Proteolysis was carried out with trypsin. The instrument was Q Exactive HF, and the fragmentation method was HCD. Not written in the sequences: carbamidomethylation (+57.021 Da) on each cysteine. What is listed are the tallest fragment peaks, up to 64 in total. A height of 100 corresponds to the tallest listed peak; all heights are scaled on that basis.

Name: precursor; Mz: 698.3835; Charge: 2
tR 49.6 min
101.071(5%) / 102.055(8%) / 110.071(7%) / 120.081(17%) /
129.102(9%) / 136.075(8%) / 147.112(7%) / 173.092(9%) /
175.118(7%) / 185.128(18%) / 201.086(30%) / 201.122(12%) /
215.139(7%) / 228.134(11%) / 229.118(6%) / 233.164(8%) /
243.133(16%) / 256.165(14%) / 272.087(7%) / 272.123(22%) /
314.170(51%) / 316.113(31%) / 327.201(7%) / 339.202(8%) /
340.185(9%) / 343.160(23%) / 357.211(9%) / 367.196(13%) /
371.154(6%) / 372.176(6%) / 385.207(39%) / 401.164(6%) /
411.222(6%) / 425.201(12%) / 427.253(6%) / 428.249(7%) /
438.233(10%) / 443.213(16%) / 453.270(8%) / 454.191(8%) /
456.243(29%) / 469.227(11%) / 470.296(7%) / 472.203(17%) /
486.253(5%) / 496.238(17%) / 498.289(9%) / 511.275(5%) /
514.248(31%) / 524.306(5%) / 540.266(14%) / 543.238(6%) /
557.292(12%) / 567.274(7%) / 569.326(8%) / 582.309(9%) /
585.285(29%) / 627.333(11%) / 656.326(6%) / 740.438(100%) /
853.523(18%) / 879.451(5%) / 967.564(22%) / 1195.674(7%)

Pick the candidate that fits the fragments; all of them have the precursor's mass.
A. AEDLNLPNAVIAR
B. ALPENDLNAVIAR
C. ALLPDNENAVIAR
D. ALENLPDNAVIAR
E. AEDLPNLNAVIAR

Option A. The number of matched b and y ions is 9 for A, 3 for B, 2 for C, 3 for D and 5 for E.

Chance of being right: 99%
Labelled peaks: [(740.44, "y7"), (316.11, "b3"), (201.09, "b2"), (456.24, "DLNL internal"), (343.16, "DLN internal"), (967.56, "y9"), (853.52, "y8"), (472.20, "EDLN internal"), (173.09, "a2"), (102.06, "E immonium"), (175.12, "y1"), (1195.67, "y11"), (543.24, "b5"), (656.33, "b6")]